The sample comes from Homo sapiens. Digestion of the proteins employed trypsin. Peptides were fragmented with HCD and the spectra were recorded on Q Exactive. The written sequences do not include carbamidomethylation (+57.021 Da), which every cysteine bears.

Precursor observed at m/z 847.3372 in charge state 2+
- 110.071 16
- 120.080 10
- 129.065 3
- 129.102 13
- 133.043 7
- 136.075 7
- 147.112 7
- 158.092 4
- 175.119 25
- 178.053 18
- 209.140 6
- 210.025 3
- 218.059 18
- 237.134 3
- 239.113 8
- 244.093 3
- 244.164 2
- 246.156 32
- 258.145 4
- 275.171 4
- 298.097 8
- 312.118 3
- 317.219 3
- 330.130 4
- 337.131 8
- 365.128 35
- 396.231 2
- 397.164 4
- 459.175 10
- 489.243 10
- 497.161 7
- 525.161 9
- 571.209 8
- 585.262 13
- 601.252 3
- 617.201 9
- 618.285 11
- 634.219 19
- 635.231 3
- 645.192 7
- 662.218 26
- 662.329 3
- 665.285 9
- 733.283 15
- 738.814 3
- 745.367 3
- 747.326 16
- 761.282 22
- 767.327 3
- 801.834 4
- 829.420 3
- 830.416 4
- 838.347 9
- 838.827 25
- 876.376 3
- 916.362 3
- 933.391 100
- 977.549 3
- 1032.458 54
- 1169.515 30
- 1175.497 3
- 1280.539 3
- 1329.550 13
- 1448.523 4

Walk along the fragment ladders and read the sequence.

The precursor sits at m/z 847.3372 with charge 2+, so the neutral mass is 1692.660 Da.

Take water plus a proton (19.018) as the start and read the y series from the C-terminus:
y1 175.119: +156.101 = R
y2 246.156: +71.037 = A
y4 489.243: +243.087 = a gap (could be D + Q, or E + N, or G + W, in either order)
y5 618.285: +129.042 = E
y6 747.326: +129.041 = E
y7 876.376: +129.050 = E
y8 933.391: +57.015 = G
y9 1032.458: +99.067 = V
y10 1169.515: +137.057 = H
y11 1329.550: +160.035 = C(+57.02)
Last y -> MH+ (whole peptide): 364.12 = a gap, not read here

b series (read from the N-terminus; start 1.007, a proton):
b2 218.059: +217.052 = a gap (could be C(+57.02) + G, in either order)
b3 365.128: +147.069 = F
b4 525.161: +160.033 = C(+57.02)
b5 662.218: +137.057 = H
b6 761.282: +99.064 = V
b? 1448.523: +687.241 = a gap, not read here
Subtracting water and the last b ion from MH+: 227.13 = a gap (could be A + R, or L/I + N, or Q + V, in either order)

Together the steps give <217.052>FCHVGEEE<243.087>AR, with each open stretch written as its mass.

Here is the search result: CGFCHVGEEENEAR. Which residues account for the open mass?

C(+57.02)G weighs 217.052, for the gap of 217.052.
NE weighs 243.086, for the gap of 243.087.
Peptide mass: 1692.662 Da (calculated).

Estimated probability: 0.99
Fragment ions: 175.12 (y1 +R), 246.16 (y2 +A), 489.24 (y4 +NE), 618.29 (y5 +E), 747.33 (y6 +E), 876.38 (y7 +E), 933.39 (y8 +G), 1032.46 (y9 +V), 1169.52 (y10 +H), 585.26 (y10++), 1329.55 (y11 +C), 665.29 (y11++), 738.81 (y12++ +F), 767.33 (y13++ +G), 218.06 (b2 +CG), 365.13 (b3 +F), 525.16 (b4 +C), 662.22 (b5 +H), 761.28 (b6 +V), 1448.52 (b12), 158.09 (y1-NH3), 601.25 (y5-NH3), 916.36 (y8-NH3), 133.04 (a1), 337.13 (a3), 497.16 (a4), 634.22 (a5), 838.83 (parent-NH3++), 209.14 (HV-CO internal), 237.13 (HV internal), 244.09 (EN internal), 298.10 (CH internal), 397.16 (CHV internal), 110.07 (imm. H), 120.08 (imm. F)